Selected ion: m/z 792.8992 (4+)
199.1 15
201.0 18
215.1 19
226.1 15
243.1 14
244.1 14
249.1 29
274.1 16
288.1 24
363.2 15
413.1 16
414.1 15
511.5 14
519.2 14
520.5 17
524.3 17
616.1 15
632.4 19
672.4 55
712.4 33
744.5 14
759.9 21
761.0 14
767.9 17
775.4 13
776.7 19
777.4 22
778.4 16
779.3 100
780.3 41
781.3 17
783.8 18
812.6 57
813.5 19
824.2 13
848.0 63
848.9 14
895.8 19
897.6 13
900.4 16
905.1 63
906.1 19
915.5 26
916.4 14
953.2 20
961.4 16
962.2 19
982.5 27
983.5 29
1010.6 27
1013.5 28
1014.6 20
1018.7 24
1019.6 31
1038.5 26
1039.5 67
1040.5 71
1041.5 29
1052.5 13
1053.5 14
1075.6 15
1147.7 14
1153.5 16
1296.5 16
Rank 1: IYQNIQDGSLDLNAAESGVQHK[Label:13C(6)15N(2)]PSAPQGGR[Label:13C(6)15N(4)]
Match probability: 99%
Modified residues: a heavy SILAC label on K22 and a heavy SILAC label on R30; Calculated monoisotopic mass: 3167.5715 Da; Intensity explained: 35%; Cleavages seen: 13 of 29; Taxon: Homo sapiens
Marked peaks: 249.1 a2; 519.2 b4; 524.3 y5; 632.4 b5; 712.4 y14++; 779.3 y8; 780.3 y8 M+1; 812.6 y16++; 848.0 y17++; 897.6 y9-H2O; 905.1 y18++; 915.5 y9; 916.4 y9 M+1; 961.4 y19++; 1052.5 y10; 1075.6 y21++; 1147.7 y23++

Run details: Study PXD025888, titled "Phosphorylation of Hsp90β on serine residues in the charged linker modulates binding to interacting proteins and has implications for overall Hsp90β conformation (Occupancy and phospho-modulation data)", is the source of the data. Sample origin: Homo sapiens. What were the spectra measured on? Orbitrap Fusion. Fragment m/z values are accurate only to about 0.5.